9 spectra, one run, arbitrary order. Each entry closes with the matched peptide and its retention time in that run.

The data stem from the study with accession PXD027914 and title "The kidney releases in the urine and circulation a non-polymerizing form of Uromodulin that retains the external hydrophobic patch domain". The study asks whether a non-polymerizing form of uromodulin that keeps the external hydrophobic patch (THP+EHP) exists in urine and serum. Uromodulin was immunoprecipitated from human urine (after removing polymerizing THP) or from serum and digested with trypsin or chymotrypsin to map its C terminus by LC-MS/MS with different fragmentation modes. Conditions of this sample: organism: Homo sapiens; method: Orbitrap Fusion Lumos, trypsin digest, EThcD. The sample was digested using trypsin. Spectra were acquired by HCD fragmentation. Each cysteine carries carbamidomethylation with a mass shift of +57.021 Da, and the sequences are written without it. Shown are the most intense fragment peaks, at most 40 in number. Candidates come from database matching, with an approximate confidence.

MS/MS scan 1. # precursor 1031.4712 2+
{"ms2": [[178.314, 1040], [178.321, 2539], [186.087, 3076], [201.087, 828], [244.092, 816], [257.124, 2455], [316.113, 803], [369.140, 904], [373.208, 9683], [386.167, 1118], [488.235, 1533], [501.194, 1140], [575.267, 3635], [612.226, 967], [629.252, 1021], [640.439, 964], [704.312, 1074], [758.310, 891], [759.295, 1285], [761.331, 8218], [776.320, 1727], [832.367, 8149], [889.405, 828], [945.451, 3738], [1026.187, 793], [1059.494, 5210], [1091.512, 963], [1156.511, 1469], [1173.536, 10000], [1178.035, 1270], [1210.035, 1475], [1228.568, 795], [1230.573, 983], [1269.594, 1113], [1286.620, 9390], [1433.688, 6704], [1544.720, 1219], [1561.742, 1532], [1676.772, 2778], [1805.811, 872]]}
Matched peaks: 373.208 y3 | 488.235 y4 | 575.267 y5 | 704.312 y6 | 761.331 y7 | 832.367 y8 | 945.451 y9 | 1059.494 y10 | 1173.536 y11 | 1286.620 y12 | 1433.688 y13 | 1561.742 y14 | 1676.772 y15 | 1805.811 y16 | 186.087 b2 | 257.124 b3 | 386.167 b4 | 501.194 b5 | 629.252 b6 | 776.320 b7 | 889.405 b8 | 1230.573 b11 | 1156.511 y11-NH3 | 1269.594 y12-NH3 | 1544.720 y14-NH3 | 369.140 b4-NH3 | 612.226 b6-NH3 | 758.310 b7-H2O | 759.295 b7-NH3 | 201.087 int. AE | 244.092 int. DQ | 316.113 int. AED
Top candidate: ANAEDQFLNNLAGESDPEK
Est. probability: 0.99
Retention time: 97.4 min

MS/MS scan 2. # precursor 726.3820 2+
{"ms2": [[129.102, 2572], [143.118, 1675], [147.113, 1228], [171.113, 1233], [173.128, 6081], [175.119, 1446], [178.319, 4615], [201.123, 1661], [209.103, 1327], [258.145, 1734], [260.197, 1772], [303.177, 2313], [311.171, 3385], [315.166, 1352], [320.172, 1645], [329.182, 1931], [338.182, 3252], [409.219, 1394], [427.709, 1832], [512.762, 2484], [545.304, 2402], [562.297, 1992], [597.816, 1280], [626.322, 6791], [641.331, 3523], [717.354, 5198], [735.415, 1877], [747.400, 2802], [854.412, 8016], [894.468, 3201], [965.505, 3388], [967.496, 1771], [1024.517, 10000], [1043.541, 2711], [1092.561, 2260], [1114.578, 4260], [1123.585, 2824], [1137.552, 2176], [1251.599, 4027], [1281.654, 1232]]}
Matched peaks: 175.119 y1 | 303.177 y2 | 545.304 y4 | 717.354 y6 | 854.412 y7 | 427.709 y7++ | 967.496 y8 | 1024.517 y9 | 512.762 y9++ | 1123.585 y10 | 562.297 y10++ | 597.816 y11++ | 1281.654 y12 | 641.331 y12++ | 171.113 b2 | 258.145 b3 | 329.182 b4 | 735.415 b8 | 311.171 b4-H2O | 143.118 a2
Top candidate: GISAVGLHGDLEQR
Est. probability: 0.99
Probably mixed in: SINGDAFSDEIKR, charge 2, m/z 726.36; its peaks: 201.123 b2 | 315.166 b3 | 747.400 y6 | 894.468 y7 | 965.505 y8 | 1137.552 y10 | 1251.599 y11
Retention time: 48.0 min

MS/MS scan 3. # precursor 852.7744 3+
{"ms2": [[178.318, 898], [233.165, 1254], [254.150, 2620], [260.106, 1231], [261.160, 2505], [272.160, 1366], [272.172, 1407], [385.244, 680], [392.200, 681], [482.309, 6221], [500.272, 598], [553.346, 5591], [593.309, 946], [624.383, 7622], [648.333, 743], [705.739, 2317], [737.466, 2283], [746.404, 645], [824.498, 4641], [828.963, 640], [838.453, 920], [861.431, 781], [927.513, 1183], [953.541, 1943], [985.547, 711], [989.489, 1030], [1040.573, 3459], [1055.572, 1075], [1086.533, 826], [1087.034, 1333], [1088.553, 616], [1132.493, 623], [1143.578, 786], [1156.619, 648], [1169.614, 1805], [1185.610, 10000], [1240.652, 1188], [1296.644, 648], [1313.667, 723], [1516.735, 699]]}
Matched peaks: 272.172 y2 | 482.309 y4 | 553.346 y5 | 624.383 y6 | 737.466 y7 | 824.498 y8 | 953.541 y9 | 1040.573 y10 | 1169.614 y11 | 1240.652 y12 | 272.160 b3 | 385.244 b4 | 500.272 b5 | 927.513 b9 | 1055.572 b11 | 1156.619 b12 | 1516.735 b15 | 1086.533 b22++ | 254.150 b3-H2O | 1087.034 b22++ isotope
Top candidate: ASLLDADKLGATCAESESLAAPLPR
Est. probability: 0.99
Probably mixed in: LFMQPVQDLTIEDR, charge 2, m/z 852.94; its peaks: 261.160 b2 | 392.200 b3 | 746.404 y6 | 861.431 y7 | 989.489 y8 | 1088.553 y9 | 1185.610 y10 | 1313.667 y11
Retention time: 111.2 min

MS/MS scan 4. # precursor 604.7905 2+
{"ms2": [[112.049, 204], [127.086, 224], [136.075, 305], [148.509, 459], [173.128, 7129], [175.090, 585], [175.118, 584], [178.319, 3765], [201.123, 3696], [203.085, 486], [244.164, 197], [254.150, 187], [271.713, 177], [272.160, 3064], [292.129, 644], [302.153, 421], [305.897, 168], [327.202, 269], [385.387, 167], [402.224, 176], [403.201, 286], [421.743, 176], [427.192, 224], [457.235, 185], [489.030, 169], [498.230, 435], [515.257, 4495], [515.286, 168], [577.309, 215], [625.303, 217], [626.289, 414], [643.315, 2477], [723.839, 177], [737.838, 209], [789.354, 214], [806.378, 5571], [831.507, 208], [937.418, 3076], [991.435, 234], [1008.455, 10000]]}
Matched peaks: 175.118 y1 | 515.257 y4 | 643.315 y5 | 806.378 y6 | 937.418 y7 | 1008.455 y8 | 201.123 b2 | 272.160 b3 | 403.201 b4 | 498.230 y4-NH3 | 625.303 y5-H2O | 626.289 y5-NH3 | 789.354 y6-NH3 | 991.435 y8-NH3 | 254.150 b3-H2O | 173.128 a2 | 244.164 a3 | 175.090 int. AM-CO | 203.085 int. AM | 292.129 int. YQ | 302.153 int. VAM | 136.075 imm(Y)
Top candidate: TVAMYQPNER
Est. probability: 0.99
Retention time: 30.0 min

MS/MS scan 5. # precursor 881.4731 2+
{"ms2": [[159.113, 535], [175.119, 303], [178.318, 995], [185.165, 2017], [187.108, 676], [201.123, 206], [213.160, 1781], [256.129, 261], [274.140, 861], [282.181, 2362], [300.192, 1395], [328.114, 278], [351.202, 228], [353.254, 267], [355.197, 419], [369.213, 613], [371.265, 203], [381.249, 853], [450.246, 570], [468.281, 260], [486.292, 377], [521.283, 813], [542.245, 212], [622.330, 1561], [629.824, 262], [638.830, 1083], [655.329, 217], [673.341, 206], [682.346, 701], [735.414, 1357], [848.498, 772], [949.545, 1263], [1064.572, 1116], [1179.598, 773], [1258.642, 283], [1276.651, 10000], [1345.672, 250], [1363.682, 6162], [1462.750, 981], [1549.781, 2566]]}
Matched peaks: 175.119 y1 | 450.246 y3 | 521.283 y4 | 622.330 y5 | 735.414 y6 | 848.498 y7 | 949.545 y8 | 1064.572 y9 | 1179.598 y10 | 1276.651 y11 | 638.830 y11++ | 1363.682 y12 | 682.346 y12++ | 1462.750 y13 | 1549.781 y14 | 213.160 b2 | 300.192 b3 | 486.292 b5 | 1258.642 y11-H2O | 629.824 y11-H2O++ | 1345.672 y12-H2O | 673.341 y12-H2O++ | 282.181 b3-H2O | 381.249 b4-H2O | 468.281 b5-H2O | 185.165 a2 | 159.113 int. SV-CO | 187.108 int. SV | 201.123 int. IS | 256.129 int. SVS-H2O | 274.140 int. SVS | 328.114 int. PDD | 542.245 int. PDDTL | 655.329 int. PDDTLL
Top candidate: VISVSPDDTLLTAFQR
Est. probability: 0.99
Retention time: 127.9 min

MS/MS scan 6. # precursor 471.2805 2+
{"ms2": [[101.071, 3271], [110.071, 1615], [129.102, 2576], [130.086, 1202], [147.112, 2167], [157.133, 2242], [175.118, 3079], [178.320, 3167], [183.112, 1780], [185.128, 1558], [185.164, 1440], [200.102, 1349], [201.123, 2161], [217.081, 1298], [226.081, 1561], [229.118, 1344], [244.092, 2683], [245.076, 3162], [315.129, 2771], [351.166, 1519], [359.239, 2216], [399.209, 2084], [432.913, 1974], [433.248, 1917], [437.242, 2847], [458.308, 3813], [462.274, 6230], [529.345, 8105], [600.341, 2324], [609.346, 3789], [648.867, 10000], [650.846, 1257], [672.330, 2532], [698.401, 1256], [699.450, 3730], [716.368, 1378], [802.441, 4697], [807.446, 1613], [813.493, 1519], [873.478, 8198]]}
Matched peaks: 175.118 y1 | 359.239 y3 | 458.308 y4 | 529.345 y5 | 699.450 y7 | 813.493 y8 | 226.081 b2-NH3 | 101.071 a1 | 462.274 precursor-H2O++
Top candidate: QNGLAVALR
Est. probability: 0.99
Retention time: 43.0 min

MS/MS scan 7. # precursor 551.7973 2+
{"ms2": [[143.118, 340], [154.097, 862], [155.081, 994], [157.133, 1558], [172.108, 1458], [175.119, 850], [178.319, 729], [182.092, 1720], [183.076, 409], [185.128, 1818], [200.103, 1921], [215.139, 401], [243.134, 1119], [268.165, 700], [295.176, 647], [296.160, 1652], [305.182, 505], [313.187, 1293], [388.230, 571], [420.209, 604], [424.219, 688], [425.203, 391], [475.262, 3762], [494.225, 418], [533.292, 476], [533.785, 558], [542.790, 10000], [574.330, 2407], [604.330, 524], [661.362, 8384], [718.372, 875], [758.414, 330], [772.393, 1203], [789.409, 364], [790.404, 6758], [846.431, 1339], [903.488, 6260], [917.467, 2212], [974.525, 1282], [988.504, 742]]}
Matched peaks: 175.119 y1 | 388.230 y3 | 475.262 y4 | 574.330 y5 | 661.362 y6 | 790.404 y7 | 903.488 y8 | 974.525 y9 | 200.103 b2 | 313.187 b3 | 772.393 y7-H2O | 182.092 b2-H2O | 183.076 b2-NH3 | 295.176 b3-H2O | 296.160 b3-NH3 | 424.219 b4-H2O | 425.203 b4-NH3 | 172.108 a2 | 542.790 precursor-H2O++ | 215.139 int. LE-CO | 243.134 int. LE
Top candidate: QALESVSNVR
Est. probability: 0.99
Probably mixed in: LAAGANALDTGK, charge 2, m/z 551.30; its peaks: 185.128 b2 | 305.182 y3 | 420.209 y4 | 533.292 y5 | 604.330 y6 | 718.372 y7 | 789.409 y8 | 846.431 y9 | 917.467 y10 | 988.504 y11
Retention time: 28.4 min

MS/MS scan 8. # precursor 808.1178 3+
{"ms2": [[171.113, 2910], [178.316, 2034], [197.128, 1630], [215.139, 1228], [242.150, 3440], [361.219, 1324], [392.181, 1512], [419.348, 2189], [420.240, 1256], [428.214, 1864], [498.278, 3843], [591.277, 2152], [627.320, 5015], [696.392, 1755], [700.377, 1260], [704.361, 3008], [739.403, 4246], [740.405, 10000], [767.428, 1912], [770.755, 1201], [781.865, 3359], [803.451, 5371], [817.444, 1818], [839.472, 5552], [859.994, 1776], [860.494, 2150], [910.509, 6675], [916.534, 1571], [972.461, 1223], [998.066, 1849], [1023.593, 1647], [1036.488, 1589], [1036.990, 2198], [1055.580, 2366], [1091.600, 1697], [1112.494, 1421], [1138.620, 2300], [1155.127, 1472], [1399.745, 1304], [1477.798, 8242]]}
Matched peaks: 361.219 y3 | 498.278 y4 | 627.320 y5 | 740.405 y6 | 839.472 y7 | 420.240 y7++ | 910.509 y8 | 1023.593 y9 | 1138.620 y10 | 1477.798 y13 | 739.403 y13++ | 803.451 y14++ | 859.994 y15++ | 916.534 y16++ | 998.066 y17++ | 1055.580 y18++ | 1155.127 y21++ | 171.113 b2 | 242.150 b3 | 428.214 b5 | 591.277 b6 | 704.361 b7 | 817.444 b8 | 1399.745 b13 | 700.377 b13++ | 392.181 int. DYL | 860.494 y15++ isotope
Top candidate: LGAADYLIKPLEDLAVLEHSVR
Est. probability: 0.99
Retention time: 158.9 min

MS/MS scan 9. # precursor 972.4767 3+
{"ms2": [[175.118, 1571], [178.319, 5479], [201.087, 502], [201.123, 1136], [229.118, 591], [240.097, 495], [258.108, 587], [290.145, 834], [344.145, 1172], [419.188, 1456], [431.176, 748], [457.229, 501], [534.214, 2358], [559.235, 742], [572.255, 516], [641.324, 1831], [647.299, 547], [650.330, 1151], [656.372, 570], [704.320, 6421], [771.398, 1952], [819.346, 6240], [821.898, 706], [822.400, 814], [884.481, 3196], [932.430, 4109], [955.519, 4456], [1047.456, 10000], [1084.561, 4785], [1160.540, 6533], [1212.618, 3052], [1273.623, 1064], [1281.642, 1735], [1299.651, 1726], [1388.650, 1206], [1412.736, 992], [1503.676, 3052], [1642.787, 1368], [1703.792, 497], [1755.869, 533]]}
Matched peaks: 175.118 y1 | 290.145 y2 | 419.188 y3 | 534.214 y4 | 647.299 y5 | 704.320 y6 | 819.346 y7 | 932.430 y8 | 1047.456 y9 | 1160.540 y10 | 1273.623 y11 | 1388.650 y12 | 1503.676 y13 | 1703.792 y15 | 656.372 b6 | 771.398 b7 | 884.481 b8 | 955.519 b9 | 1084.561 b10 | 1212.618 b11 | 1299.651 b12 | 650.330 b12++ | 1412.736 b13 | 1642.787 b15 | 821.898 b15++ | 1755.869 b16 | 572.255 y10-NH3++ | 1281.642 b12-H2O | 641.324 b12-H2O++ | 201.087 int. AE | 201.123 int. SI | 229.118 int. DL | 240.097 int. EQ-H2O | 258.108 int. EQ | 344.145 int. IDD | 431.176 int. SIDD | 457.229 int. IDDL | 822.400 b15++ isotope
Top candidate: GVITREDLAEQSIDDLLDIDGIDEDR
Est. probability: 0.99
Retention time: 156.0 min